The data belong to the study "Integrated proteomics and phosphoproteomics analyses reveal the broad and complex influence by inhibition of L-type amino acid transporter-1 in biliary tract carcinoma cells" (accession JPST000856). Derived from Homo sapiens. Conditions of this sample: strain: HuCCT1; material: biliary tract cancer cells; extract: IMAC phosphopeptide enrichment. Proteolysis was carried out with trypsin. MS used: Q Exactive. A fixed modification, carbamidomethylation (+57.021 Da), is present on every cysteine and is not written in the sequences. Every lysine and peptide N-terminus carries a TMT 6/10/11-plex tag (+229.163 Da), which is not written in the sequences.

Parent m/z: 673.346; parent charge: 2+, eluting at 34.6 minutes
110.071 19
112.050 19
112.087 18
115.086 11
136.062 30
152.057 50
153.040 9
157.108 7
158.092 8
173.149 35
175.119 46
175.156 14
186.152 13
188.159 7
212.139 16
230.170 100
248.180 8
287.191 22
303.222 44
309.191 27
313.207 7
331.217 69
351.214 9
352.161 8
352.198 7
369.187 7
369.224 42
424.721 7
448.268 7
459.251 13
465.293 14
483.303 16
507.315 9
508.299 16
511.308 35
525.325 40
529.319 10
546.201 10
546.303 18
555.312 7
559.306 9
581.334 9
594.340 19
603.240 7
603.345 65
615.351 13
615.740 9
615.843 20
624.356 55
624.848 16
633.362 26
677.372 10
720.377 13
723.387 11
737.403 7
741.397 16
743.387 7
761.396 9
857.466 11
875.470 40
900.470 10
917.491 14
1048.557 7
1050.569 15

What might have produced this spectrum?
TPT[Phospho]PDRPPR
Estimated confidence: almost certain

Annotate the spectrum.
175.119 -> y1; 369.224 -> y3; 525.325 -> y4; 737.403 -> y6; 331.217 -> b1; 157.108 -> y1-H2O; 158.092 -> y1-NH3; 351.214 -> y3-H2O; 352.198 -> y3-NH3; 507.315 -> y4-H2O; 508.299 -> y4-NH3; 720.377 -> y6-NH3; 917.491 -> y8-H3PO4; 459.251 -> y8-H3PO4++; 511.308 -> b3-H3PO4; 723.387 -> b5-H3PO4; 303.222 -> a1; 624.356 -> precursor-H3PO4++; 369.187 -> internal PDR; 112.087 -> imm. R-NH3; 230.170 -> whole tag

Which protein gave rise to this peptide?
DNA damage-inducible transcript 4 protein (DDIT4, Q9NX09), residues 23 to 31.